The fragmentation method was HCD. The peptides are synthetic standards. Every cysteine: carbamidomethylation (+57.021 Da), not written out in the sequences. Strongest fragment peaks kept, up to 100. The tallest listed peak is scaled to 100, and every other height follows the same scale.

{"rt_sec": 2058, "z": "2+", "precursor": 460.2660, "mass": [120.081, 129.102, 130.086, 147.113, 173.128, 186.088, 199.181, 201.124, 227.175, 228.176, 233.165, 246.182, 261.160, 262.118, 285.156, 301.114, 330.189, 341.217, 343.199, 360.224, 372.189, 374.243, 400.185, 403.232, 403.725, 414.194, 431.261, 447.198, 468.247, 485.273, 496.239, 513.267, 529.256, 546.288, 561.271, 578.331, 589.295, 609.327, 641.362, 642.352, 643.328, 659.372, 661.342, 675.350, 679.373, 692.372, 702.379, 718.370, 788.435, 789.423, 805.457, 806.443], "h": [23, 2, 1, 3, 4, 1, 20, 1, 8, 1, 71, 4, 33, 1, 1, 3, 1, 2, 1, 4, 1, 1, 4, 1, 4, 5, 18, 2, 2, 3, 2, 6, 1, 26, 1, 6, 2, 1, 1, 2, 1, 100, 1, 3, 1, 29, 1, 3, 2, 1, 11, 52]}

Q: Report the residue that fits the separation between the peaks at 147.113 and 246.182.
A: Gap of 99.069 observed, consistent with residue mass 99.068 for valine (V).

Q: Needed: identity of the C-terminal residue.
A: Lysine, symbol K.

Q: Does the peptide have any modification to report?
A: The answer is no.

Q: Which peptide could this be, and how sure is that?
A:
* IFLDANVK - 99%

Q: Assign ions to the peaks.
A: 120.081 -> imm(F); 129.102 -> y1-H2O; 130.086 -> y1-NH3; 147.113 -> y1; 186.088 -> int. AN; 233.165 -> a2; 246.182 -> y2; 261.160 -> b2; 285.156 -> int. ANV; 301.114 -> int. DAN; 330.189 -> y6(2+); 343.199 -> y3-NH3; 360.224 -> y3; 374.243 -> b3; 400.185 -> int. DANV; 403.725 -> y7(2+); 431.261 -> y4; 529.256 -> y5-NH3; 546.288 -> y5; 641.362 -> y6-H2O; 642.352 -> y6-NH3; 659.372 -> y6; 788.435 -> y7-H2O; 806.443 -> y7
Probably co-isolated: ILNFGQVK, charge 2, m/z 459.77; its peaks: 227.175 -> b2; 341.217 -> b3; 578.331 -> y5; 692.372 -> y6; 805.457 -> y7